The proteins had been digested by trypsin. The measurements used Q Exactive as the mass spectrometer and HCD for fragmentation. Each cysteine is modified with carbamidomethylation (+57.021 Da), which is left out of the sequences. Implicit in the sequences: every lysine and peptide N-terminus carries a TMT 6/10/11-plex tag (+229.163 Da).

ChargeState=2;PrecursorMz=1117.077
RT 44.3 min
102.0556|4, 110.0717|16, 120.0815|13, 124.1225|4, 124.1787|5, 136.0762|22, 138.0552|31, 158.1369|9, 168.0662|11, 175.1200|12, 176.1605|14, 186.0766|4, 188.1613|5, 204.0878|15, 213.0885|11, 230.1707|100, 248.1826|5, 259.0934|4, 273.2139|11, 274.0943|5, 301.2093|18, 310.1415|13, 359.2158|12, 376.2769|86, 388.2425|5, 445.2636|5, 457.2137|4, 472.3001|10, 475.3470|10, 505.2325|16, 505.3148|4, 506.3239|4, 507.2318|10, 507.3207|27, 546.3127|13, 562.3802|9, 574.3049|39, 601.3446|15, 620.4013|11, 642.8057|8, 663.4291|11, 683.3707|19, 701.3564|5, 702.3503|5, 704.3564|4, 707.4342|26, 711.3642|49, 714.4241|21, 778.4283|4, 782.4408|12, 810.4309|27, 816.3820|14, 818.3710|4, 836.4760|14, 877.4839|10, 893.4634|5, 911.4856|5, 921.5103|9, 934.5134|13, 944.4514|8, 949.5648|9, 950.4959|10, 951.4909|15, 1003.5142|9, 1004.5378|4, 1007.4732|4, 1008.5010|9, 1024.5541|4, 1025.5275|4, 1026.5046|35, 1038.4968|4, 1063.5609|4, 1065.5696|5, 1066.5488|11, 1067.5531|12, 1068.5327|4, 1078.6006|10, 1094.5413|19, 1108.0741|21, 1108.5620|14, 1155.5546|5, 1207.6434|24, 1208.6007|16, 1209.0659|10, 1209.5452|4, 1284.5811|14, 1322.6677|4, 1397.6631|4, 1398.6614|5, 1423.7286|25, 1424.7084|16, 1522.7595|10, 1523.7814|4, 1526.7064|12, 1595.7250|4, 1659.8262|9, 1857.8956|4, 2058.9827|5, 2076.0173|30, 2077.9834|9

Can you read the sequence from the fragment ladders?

Since the precursor at m/z 1117.077 has charge 2+, its neutral mass is 2232.139 Da.

Reading from the C-terminal end, the y series starts at water plus a proton (19.018):
y1 376.2769: +357.2591 = K(+229.16)
y2 507.3207: +131.0438 = M
y3 620.4013: +113.0806 = L/I
y4 707.4342: +87.0329 = S
y5 836.4760: +129.0418 = E
y6 949.5648: +113.0888 = L/I
y7 1078.6006: +129.0358 = E
y8 1207.6434: +129.0428 = E
y9 1322.6677: +115.0243 = D
y10 1423.7286: +101.0609 = T
Last y -> MH+ (whole peptide): 809.42 = unidentified residues

The b ladder begins at 1.007 (a proton) and is read from the N-terminus:
b1 301.2093: +300.2020 = A with the terminal +229.16
b2 388.2425: +87.0332 = S
b3 445.2636: +57.0211 = G
b4 574.3049: +129.0413 = E
b5 711.3642: +137.0593 = H
b6 810.4309: +99.0667 = V
b7 911.4856: +101.0547 = T
b8 1026.5046: +115.0190 = D
b9 1155.5546: +129.0500 = E
b10 1284.5811: +129.0265 = E
b11 1397.6631: +113.0820 = L/I
b12 1526.7064: +129.0433 = E

With a calculated mass of 2232.135 Da, ASGEHVTDEEIESLMK is the matched peptide. The masses do not tell L from I, so that choice is not read from the ladders.

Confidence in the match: almost certain
Peak annotations: 376.2769 [y_1], 507.3207 [y_2], 620.4013 [y_3], 707.4342 [y_4], 836.4760 [y_5], 949.5648 [y_6], 1078.6006 [y_7], 1207.6434 [y_8], 1322.6677 [y_9], 1423.7286 [y_10], 1522.7595 [y_11], 1659.8262 [y_12], 301.2093 [b_1], 388.2425 [b_2], 445.2636 [b_3], 574.3049 [b_4], 711.3642 [b_5], 810.4309 [b_6], 911.4856 [b_7], 1026.5046 [b_8], 1155.5546 [b_9], 1284.5811 [b_10], 642.8057 [b_10^2], 1397.6631 [b_11], 1526.7064 [b_12], 1857.8956 [b_15], 893.4634 [b_7-H2O], 1008.5010 [b_8-H2O], 1595.7250 [b_13-H2O], 273.2139 [a_1], 546.3127 [a_4], 683.3707 [a_5], 782.4408 [a_6], 1108.0741 [parent-H2O^2], 1108.5620 [parent-NH3^2], 259.0934 [EE internal], 102.0556 [immonium E], 110.0717 [immonium H], 230.1707 [tag ion], 1398.6614 [b_11 isotope]